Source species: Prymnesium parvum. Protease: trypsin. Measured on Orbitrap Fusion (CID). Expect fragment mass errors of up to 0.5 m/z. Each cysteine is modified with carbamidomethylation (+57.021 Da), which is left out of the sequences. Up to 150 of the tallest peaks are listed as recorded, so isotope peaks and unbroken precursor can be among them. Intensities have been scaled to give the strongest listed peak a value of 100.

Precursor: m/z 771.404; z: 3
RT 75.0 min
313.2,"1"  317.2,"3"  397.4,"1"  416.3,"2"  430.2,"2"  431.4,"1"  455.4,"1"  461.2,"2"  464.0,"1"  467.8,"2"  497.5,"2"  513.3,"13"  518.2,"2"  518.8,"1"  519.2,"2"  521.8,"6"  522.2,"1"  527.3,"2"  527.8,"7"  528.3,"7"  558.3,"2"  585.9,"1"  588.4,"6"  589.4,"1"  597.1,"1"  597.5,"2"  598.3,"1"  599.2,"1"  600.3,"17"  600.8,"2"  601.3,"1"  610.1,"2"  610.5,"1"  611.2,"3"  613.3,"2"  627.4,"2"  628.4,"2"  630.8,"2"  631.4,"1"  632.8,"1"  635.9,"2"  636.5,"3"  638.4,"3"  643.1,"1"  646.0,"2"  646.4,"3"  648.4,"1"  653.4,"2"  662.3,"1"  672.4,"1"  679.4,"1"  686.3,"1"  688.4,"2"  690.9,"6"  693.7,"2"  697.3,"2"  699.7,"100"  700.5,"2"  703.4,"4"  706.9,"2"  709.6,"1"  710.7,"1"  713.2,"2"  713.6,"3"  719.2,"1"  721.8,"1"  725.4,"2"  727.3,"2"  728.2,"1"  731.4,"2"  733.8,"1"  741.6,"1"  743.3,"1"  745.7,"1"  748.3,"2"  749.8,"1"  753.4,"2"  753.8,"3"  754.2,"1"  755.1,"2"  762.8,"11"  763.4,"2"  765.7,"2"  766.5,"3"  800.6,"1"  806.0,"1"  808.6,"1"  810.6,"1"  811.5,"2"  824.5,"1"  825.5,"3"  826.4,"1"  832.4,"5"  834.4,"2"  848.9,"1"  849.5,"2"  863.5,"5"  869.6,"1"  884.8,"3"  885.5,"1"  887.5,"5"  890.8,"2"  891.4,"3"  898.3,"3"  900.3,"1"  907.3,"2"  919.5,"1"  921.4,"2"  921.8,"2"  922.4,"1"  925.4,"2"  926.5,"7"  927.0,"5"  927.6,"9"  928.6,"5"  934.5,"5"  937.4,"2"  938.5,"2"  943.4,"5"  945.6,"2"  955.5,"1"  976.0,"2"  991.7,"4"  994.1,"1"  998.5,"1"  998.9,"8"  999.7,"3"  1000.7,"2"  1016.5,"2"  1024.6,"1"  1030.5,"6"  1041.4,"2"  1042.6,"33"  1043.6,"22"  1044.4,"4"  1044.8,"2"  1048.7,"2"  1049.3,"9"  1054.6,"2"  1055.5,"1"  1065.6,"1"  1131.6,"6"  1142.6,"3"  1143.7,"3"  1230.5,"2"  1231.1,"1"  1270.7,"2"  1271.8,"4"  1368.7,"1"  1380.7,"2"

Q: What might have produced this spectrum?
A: {"TDPFGGAKPVATKPIEDGVDGLK": "99%"}

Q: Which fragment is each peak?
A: [(317.2, "y3"), (461.2, "b4"), (518.2, "b5"), (588.4, "y6"), (589.4, "y6 isotope"), (646.4, "b7"), (699.7, "y21^3+"), (703.4, "y7"), (832.4, "y8"), (898.3, "y18^2+"), (926.5, "y19^2+"), (927.6, "y9-18"), (1042.6, "y10"), (1043.6, "y10 isotope"), (1142.6, "b12"), (1271.8, "y12")]

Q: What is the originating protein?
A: Uncharacterized protein (AB1Y20_008353, A0AB34IQU1), residues 297 to 319.